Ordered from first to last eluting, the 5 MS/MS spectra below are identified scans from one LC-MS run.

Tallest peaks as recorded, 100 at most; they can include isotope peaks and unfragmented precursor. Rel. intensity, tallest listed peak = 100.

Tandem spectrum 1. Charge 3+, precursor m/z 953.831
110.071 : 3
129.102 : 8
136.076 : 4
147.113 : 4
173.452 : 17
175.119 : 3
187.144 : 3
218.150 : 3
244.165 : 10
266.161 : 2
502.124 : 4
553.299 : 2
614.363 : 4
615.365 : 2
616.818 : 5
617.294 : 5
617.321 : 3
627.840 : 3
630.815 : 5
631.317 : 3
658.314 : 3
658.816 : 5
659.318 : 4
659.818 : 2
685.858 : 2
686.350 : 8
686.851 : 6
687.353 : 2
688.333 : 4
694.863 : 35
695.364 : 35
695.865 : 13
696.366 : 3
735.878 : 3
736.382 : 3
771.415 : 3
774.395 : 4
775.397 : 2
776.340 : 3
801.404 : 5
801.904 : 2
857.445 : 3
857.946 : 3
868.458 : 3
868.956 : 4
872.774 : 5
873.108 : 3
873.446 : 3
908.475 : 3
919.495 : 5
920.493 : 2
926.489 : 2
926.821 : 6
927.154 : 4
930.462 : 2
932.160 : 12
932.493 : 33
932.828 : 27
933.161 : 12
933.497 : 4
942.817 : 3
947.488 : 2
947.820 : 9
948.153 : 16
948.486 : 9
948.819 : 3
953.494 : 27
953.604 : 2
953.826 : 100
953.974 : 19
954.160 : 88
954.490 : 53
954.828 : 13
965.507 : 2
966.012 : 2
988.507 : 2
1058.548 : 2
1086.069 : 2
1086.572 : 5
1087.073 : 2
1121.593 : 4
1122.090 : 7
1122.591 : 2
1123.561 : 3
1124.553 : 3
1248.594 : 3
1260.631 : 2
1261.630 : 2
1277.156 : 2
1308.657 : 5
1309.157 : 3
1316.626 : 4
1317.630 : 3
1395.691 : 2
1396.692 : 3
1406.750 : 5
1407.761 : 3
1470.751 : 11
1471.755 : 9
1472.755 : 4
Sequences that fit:
- RVESWIHTNHKPDISKLEAPM(+15.99)EPK at M+1	very likely
Calculated monoisotopic mass: 2857.4545 Da
Bond coverage: 12 of 23
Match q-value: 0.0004
From protein: Fumarate reductase iron-sulfur subunit (frdB, A0AA86ALI7)
Ion assignments: 147.113 (y1), 244.165 (y2), 617.294 (y5), 688.333 (y6), 930.462 (y8), 1058.548 (y9), 1470.751 (y13), 735.878 (y13(2+)), 868.458 (y15(2+)), 771.415 (b6), 908.475 (b7), 1123.561 (b9), 1260.631 (b10), 630.815 (b10(2+)), 694.863 (b11(2+)), 857.445 (b14(2+)), 1086.069 (b18(2+)), 1121.593 (b19(2+)), 129.102 (y1-H2O), 553.299 (y5-CH4SO), 1406.750 (y13-CH4SO), 685.858 (b11-H2O(2+)), 686.350 (b11-NH3(2+)), 932.160 (p-CH4SO(3+)), 947.488 (p-H2O(3+)), 947.820 (p-NH3(3+)), 953.494 (p(3+)), 110.071 (imm H), 631.317 (b10(2+) iso1), 686.851 (b11-NH3(2+) iso1), 687.353 (b11-NH3(2+) iso2), 695.364 (b11(2+) iso1), 695.865 (b11(2+) iso2), 696.366 (b11(2+) iso3), 736.382 (y13(2+) iso1), 857.946 (b14(2+) iso1), 868.956 (y15(2+) iso1), 932.493 (p-CH4SO(3+) iso1), 932.828 (p-CH4SO(3+) iso2), 933.161 (p-CH4SO(3+) iso3), 948.153 (p-NH3(3+) iso1), 948.486 (p-NH3(3+) iso2), 948.819 (p-NH3(3+) iso3), 953.826 (p(3+) iso1), 954.160 (p(3+) iso2), 954.490 (p(3+) iso3), 1086.572 (b18(2+) iso1), 1087.073 (b18(2+) iso2), 1122.090 (b19(2+) iso1), 1122.591 (b19(2+) iso2), 1261.630 (b10 iso1), 1407.761 (y13-CH4SO iso1), 1471.755 (y13 iso1), 1472.755 (y13 iso2)

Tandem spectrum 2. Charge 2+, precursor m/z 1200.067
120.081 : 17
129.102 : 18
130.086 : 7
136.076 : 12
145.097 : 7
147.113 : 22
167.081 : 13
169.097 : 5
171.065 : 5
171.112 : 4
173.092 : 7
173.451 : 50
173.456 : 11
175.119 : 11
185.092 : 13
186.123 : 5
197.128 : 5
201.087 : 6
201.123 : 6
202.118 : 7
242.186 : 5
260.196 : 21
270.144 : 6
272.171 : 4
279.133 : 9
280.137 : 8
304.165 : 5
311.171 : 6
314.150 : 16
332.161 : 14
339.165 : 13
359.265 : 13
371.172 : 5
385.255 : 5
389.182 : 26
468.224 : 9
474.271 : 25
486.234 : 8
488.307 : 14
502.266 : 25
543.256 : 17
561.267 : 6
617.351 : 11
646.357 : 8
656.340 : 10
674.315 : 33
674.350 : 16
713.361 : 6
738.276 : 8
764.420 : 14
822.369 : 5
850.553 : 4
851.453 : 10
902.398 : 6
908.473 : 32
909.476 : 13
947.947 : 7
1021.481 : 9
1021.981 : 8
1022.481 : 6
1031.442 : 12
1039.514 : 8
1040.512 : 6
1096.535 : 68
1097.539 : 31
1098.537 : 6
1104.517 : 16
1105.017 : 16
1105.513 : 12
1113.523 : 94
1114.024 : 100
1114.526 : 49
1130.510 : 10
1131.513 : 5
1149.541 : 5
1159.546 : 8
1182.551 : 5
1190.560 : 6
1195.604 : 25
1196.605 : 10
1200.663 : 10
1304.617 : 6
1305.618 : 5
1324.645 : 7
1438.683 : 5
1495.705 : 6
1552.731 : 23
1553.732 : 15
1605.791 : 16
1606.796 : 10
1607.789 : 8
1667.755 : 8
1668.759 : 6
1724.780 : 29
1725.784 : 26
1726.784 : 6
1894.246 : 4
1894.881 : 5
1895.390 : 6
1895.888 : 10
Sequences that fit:
- TAPSFGIGDGGNEVGMGSFEEVLK at M+1	near certain
Calculated monoisotopic mass: 2397.1158 Da
Bond coverage: 22 of 23
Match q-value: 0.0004
From protein: D-glutamate cyclase-like C-terminal domain-containing protein (SMUL_0453, A0AA86AK36)
Ion assignments: 147.113 (y1), 260.196 (y2), 359.265 (y3), 488.307 (y4), 617.351 (y5), 764.420 (y6), 851.453 (y7), 908.473 (y8), 1039.514 (y9), 1096.535 (y10), 1195.604 (y11), 1324.645 (y12), 1438.683 (y13), 1495.705 (y14), 1552.731 (y15), 1667.755 (y16), 1724.780 (y17), 1894.881 (y19), 947.947 (y19(2+)), 1021.481 (y20(2+)), 1113.523 (y22(2+)), 173.092 (b2), 270.144 (b3), 561.267 (b6), 674.350 (b7), 129.102 (y1-H2O), 130.086 (y1-NH3), 242.186 (y2-H2O), 1104.517 (y22-H2O(2+)), 339.165 (b4-H2O), 486.234 (b5-H2O), 543.256 (b6-H2O), 656.340 (b7-H2O), 713.361 (b8-H2O), 145.097 (a2), 646.357 (a7), 1190.560 (p-H2O(2+)), 167.081 (internal PS-H2O), 169.097 (internal AP), 171.112 (internal GI), 185.092 (internal PS), 314.150 (internal PSF-H2O), 332.161 (internal PSF), 389.182 (internal PSFG), 502.266 (internal PSFGI), 120.081 (imm F), 909.476 (y8 iso1), 1021.981 (y20(2+) iso1), 1022.481 (y20(2+) iso2), 1040.512 (y9 iso1), 1097.539 (y10 iso1), 1098.537 (y10 iso2), 1105.017 (y22-H2O(2+) iso1), 1105.513 (y22-H2O(2+) iso2), 1114.024 (y22(2+) iso1), 1114.526 (y22(2+) iso2), 1196.605 (y11 iso1), 1553.732 (y15 iso1), 1668.759 (y16 iso1), 1725.784 (y17 iso1), 1726.784 (y17 iso2), 1895.888 (y19 iso1)

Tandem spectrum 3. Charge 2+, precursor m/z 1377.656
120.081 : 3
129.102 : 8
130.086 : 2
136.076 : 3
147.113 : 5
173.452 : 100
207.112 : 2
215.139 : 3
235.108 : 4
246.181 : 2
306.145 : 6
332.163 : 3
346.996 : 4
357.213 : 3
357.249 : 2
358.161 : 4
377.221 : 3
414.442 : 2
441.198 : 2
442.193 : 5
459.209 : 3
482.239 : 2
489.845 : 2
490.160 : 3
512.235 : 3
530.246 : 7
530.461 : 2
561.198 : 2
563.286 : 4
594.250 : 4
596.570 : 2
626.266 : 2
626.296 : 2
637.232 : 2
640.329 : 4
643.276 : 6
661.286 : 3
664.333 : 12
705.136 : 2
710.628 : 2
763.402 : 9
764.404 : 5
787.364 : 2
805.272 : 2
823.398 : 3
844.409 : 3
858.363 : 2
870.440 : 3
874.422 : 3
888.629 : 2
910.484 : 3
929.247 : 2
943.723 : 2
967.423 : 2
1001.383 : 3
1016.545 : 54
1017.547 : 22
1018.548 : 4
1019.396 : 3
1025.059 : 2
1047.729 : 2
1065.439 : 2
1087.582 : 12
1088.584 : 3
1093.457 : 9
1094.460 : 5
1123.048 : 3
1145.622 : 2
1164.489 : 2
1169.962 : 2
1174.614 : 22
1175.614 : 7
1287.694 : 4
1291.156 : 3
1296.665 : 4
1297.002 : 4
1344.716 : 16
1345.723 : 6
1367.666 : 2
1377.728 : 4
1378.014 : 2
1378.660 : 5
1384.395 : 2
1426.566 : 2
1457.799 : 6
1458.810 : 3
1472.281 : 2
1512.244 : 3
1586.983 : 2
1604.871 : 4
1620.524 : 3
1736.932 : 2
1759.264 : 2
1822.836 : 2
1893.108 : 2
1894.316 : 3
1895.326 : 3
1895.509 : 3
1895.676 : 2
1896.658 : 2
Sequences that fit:
- TLEDAMN(+0.98)GADMFLGLSAPGVVTGEMVK	very likely
Calculated monoisotopic mass: 2753.2962 Da
Bond coverage: 18 of 26
From protein: NADP-dependent malic enzyme (maeB, A0AA86AQ67)
Ion assignments: 147.113 (y1), 246.181 (y2), 377.221 (y3), 563.286 (y5), 664.333 (y6), 763.402 (y7), 1016.545 (y10), 1087.582 (y11), 1174.614 (y12), 1287.694 (y13), 1344.716 (y14), 1457.799 (y15), 1604.871 (y16), 215.139 (b2), 459.209 (b4), 530.246 (b5), 661.286 (b6), 1019.396 (b10), 129.102 (y1-H2O), 130.086 (y1-NH3), 441.198 (b4-H2O), 512.235 (b5-H2O), 643.276 (b6-H2O), 1001.383 (b10-H2O), 357.213 (internal GVVT), 358.161 (internal LED), 120.081 (imm F), 764.404 (y7 iso1), 1017.547 (y10 iso1), 1018.548 (y10 iso2), 1088.584 (y11 iso1), 1175.614 (y12 iso1), 1345.723 (y14 iso1), 1458.810 (y15 iso1)

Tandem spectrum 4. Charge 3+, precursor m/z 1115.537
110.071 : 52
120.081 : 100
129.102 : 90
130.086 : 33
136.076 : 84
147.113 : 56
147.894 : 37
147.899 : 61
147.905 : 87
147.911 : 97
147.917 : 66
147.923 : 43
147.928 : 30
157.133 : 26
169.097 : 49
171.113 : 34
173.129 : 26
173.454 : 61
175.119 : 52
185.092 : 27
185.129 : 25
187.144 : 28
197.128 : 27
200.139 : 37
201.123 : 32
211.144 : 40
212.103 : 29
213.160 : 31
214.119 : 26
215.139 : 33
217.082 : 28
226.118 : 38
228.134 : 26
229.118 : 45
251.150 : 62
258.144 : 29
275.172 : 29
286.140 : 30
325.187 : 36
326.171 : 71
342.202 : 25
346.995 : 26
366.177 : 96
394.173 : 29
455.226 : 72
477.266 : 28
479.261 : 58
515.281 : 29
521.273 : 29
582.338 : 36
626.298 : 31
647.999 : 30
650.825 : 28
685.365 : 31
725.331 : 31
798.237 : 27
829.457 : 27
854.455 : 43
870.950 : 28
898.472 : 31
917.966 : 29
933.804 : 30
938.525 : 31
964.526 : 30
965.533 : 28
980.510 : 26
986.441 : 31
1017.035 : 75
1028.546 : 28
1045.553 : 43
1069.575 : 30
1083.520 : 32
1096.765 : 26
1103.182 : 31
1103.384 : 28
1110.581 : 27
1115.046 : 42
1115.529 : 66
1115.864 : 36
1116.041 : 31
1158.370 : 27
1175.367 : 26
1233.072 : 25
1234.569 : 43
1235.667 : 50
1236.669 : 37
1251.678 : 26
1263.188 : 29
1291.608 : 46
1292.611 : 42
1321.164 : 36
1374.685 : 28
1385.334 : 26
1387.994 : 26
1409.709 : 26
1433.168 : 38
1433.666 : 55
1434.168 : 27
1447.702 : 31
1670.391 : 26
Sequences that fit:
- IHDIPNTMADAAESMVSLGVDMFNVHASSGVK at M+1	very likely
Calculated monoisotopic mass: 3342.5683 Da
Bond coverage: 9 of 31
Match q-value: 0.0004
From protein: Orotidine 5'-phosphate decarboxylase (pyrF, A0AA86AQ13)
Ion assignments: 147.113 (y1), 477.266 (y5), 685.365 (y7), 898.472 (y9), 1291.608 (y12), 1447.702 (y14), 1433.168 (y28(2+)), 251.150 (b2), 366.177 (b3), 479.261 (b4), 129.102 (y1-H2O), 130.086 (y1-NH3), 110.071 (imm H), 120.081 (imm F), 1292.611 (y12 iso1), 1433.666 (y28(2+) iso1), 1434.168 (y28(2+) iso2)

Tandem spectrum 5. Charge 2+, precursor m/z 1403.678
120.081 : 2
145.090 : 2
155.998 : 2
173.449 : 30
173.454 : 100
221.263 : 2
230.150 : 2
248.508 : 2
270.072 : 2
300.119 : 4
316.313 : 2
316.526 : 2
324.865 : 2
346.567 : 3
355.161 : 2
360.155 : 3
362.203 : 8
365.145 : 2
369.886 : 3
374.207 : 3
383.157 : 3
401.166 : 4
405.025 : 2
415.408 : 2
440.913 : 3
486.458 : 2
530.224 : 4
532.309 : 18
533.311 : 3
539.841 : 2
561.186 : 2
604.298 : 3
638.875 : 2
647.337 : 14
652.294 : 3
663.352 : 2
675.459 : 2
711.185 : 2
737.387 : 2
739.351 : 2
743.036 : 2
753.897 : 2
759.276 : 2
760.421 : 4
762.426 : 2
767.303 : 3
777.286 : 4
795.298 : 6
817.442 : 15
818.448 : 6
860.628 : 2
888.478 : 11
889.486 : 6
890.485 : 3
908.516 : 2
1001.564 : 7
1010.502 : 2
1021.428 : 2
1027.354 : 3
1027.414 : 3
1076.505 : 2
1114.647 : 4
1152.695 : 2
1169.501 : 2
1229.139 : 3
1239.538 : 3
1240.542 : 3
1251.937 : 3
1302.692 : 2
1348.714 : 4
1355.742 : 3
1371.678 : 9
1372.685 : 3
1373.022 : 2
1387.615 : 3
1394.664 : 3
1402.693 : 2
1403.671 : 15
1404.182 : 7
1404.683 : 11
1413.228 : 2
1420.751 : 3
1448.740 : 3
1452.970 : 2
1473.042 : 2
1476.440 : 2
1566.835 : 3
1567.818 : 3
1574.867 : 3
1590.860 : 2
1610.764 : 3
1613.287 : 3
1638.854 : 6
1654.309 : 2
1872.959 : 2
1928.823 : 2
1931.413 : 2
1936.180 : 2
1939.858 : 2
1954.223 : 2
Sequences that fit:
- FPDSTSC(+57.02)PYLAFASM(+15.99)LLAGIDGINTK at M+1	very likely
Calculated monoisotopic mass: 2804.3401 Da
Bond coverage: 12 of 25
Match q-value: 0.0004
From protein: Glutamine synthetase (glnA, A0AA86E056)
Ion assignments: 362.203 (y3), 532.309 (y5), 647.337 (y6), 760.421 (y7), 817.442 (y8), 888.478 (y9), 1001.564 (y10), 1114.647 (y11), 1348.714 (y13), 360.155 (b3), 795.298 (b7), 1239.538 (b11), 230.150 (y2-H2O), 530.224 (b5-H2O), 777.286 (b7-H2O), 767.303 (a7), 1394.664 (p-NH3(2+)), 300.119 (internal PDS), 374.207 (internal PYL), 401.166 (internal PDST), 663.352 (internal PYLAFA), 120.081 (imm F), 533.311 (y5 iso1), 818.448 (y8 iso1), 889.486 (y9 iso1), 890.485 (y9 iso2), 1240.542 (b11 iso1)

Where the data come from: The study's record names Sulfurospirillum multivorans and Sulfurospirillum cavolei NBRC 109482. Enzyme used for proteolysis: trypsin. The instrument was Orbitrap Fusion, and the fragmentation method was HCD.